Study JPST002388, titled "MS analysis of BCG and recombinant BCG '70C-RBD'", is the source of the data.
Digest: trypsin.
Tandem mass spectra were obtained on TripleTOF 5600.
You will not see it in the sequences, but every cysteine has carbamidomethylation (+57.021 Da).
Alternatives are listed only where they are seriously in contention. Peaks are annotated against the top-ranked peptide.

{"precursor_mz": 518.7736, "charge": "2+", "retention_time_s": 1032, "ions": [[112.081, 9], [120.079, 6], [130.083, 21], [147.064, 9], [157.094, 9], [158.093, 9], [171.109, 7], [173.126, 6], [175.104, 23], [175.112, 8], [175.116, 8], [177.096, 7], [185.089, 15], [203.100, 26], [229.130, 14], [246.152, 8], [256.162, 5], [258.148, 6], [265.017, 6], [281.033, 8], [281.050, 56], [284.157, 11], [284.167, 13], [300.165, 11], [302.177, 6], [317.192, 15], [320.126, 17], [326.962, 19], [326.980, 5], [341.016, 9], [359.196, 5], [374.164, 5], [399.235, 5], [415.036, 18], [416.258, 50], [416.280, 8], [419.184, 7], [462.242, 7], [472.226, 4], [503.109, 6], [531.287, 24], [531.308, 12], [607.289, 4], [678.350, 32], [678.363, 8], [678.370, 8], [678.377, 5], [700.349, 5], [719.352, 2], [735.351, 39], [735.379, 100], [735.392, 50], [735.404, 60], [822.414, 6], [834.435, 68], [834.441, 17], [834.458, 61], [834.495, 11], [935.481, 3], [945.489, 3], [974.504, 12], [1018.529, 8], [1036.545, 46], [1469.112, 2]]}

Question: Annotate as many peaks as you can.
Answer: 120.079 (immonium F); 158.093 (y1-NH3+); 175.104 (a2+); 175.116 (y1+); 185.089 (b2-H2O+); 203.100 (b2+); 229.130 (y2-NH3+); 246.152 (y2+); 284.157 (b3-H2O+); 300.165 (y3-NH3+); 302.177 (b3+); 317.192 (y3+); 359.196 (b4+); 399.235 (y4-NH3+); 416.258 (y4+); 531.287 (y5+); 678.363 (y6+); 735.379 (y7+); 834.441 (y8+); 935.481 (y9+)

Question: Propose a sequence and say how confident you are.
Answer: TTVGFDVAAR
Chance of being right: 0.99
Other possibilities: nothing close

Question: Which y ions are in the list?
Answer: y1, y2, y3, y4, y5, y6, y7, y8 and y9.